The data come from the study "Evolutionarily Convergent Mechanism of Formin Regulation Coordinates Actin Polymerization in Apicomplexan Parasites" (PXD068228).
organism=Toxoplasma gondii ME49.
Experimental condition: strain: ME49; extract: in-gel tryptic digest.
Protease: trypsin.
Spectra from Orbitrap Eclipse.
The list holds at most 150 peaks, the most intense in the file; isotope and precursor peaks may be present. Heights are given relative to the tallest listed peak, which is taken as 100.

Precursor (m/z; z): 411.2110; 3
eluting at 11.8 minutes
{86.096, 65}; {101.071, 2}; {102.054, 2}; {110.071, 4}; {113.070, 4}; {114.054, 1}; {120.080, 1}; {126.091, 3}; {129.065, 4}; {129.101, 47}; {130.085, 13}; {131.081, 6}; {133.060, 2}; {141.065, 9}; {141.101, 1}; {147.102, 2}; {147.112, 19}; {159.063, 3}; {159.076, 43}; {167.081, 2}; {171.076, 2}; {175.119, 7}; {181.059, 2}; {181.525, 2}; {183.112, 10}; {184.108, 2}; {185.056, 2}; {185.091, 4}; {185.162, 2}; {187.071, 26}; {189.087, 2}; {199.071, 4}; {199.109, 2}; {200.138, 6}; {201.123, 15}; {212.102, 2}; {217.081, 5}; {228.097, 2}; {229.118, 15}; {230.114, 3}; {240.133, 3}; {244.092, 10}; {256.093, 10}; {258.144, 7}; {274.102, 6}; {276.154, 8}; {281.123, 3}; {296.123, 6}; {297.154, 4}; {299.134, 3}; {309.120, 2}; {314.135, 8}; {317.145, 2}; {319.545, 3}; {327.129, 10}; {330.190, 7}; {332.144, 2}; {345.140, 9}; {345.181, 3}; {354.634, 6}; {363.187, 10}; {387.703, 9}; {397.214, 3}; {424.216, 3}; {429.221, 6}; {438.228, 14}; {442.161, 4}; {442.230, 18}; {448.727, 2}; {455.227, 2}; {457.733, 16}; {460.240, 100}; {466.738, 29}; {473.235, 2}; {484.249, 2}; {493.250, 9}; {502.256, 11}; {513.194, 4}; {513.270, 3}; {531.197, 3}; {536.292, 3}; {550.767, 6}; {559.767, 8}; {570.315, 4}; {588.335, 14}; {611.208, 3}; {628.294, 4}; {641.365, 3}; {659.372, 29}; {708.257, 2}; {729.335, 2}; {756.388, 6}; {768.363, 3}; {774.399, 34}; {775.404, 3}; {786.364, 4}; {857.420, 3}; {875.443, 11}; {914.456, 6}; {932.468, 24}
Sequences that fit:
1. IDAGTDAKPSEK (prob. 99%)
Modified residues: none; Calculated monoisotopic mass: 1230.6092 Da; Explained intensity: 83%; Protein: protein disulfide-isomerase (TGME49_249270, S8G9U7); Precursor neutral mass: 1230.611 Da; Stretches of unproven order: none
Ion assignments: y1+ = 147.112, y2+ = 276.154, y3+ = 363.187, y4+ = 460.240, y5+ = 588.335, y6+ = 659.372, y6++ = 330.190, y7+ = 774.399, y7++ = 387.703, y8+ = 875.443, y8++ = 438.228, y9+ = 932.468, y9++ = 466.738, y10++ = 502.256, y11++ = 559.767, b2+ = 229.118, y1-H2O+ = 129.101, y1-NH3+ = 130.085, y2-H2O+ = 258.144, y4-H2O+ = 442.230, y6-H2O+ = 641.365, y7-H2O+ = 756.388, y8-H2O++ = 429.221, y9-H2O+ = 914.456, y9-H2O++ = 457.733, y10-H2O++ = 493.250, y11-H2O++ = 550.767, a2+ = 201.123, internal AG-CO = 101.071, internal AG = 129.065, internal GT-CO = 131.081, internal GT-H2O = 141.065, internal GT = 159.076, internal PS-H2O = 167.081, internal PS = 185.091, internal DA = 187.071, internal TD-CO = 189.087, internal TD-H2O = 199.071, internal AK = 200.138, internal AGT-H2O = 212.102, internal TD = 217.081, internal AGT = 230.114, internal DAG = 244.092, internal GTD-H2O = 256.093, internal GTD = 274.102, internal PSE-H2O = 296.123, internal PSE = 314.135, internal DAGT = 345.140, imm. L/I = 86.096, imm. E = 102.054, y7+ isotope = 775.404